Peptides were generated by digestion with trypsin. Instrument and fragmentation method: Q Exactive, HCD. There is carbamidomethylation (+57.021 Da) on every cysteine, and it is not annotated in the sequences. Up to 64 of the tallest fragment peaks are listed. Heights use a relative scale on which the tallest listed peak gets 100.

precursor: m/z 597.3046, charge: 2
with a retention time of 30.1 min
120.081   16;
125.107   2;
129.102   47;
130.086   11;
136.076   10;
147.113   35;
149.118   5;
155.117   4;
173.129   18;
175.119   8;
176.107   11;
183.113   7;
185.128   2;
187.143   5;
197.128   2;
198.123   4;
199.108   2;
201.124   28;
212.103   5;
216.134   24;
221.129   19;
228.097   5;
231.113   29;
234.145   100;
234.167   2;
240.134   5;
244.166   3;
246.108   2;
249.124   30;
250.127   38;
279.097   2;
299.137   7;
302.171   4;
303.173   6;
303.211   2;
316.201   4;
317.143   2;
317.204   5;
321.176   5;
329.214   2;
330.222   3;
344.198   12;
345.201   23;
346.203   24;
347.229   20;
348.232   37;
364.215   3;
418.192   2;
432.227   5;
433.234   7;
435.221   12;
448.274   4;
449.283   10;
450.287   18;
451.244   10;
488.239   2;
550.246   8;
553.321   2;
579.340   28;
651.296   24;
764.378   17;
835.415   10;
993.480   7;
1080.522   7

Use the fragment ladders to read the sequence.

Precursor neutral mass is 1192.595 Da (m/z 597.3046, charge state 2+).

With water plus a proton (19.018) as the starting point, the y ladder from the C-terminus reads:
y1 147.113: +128.095 = K
y2 234.145: +87.032 = S
y3 321.176: +87.031 = S
y4 435.221: +114.045 = N
y5 550.246: +115.025 = D
y6 651.296: +101.050 = T
y7 764.378: +113.082 = L/I
y8 835.415: +71.037 = A
y10 993.480: +158.065 = a gap, perhaps A + S, or G + T
y11 1080.522: +87.042 = S
Last y ion to MH+: 113.08 = L/I

Putting the steps together: LS<158.065>ALTDNSSK. This is not a full sequence. Mass does not tell L from I, so L stands for either.

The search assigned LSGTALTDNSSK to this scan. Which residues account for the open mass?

158.065 Da is GT, whose residues add up to 158.069.
Total: 1192.594 Da calculated, 1192.595 Da from the precursor.

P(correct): 0.99
Marked peaks: 129.102: y1-H2O | 130.086: y1-NH3 | 147.113: y1 | 173.129: a2 | 183.113: b2-H2O | 201.124: b2 | 216.134: y2-H2O | 228.097: int(SGT-H2O) | 234.145: y2 | 240.134: b3-H2O | 246.108: int(SGT) | 317.143: y6-H2O^2 | 321.176: y3 | 418.192: y4-NH3 | 435.221: y4 | 488.239: y10-H2O^2 | 550.246: y5 | 651.296: y6 | 764.378: y7 | 835.415: y8 | 993.480: y10 | 1080.522: y11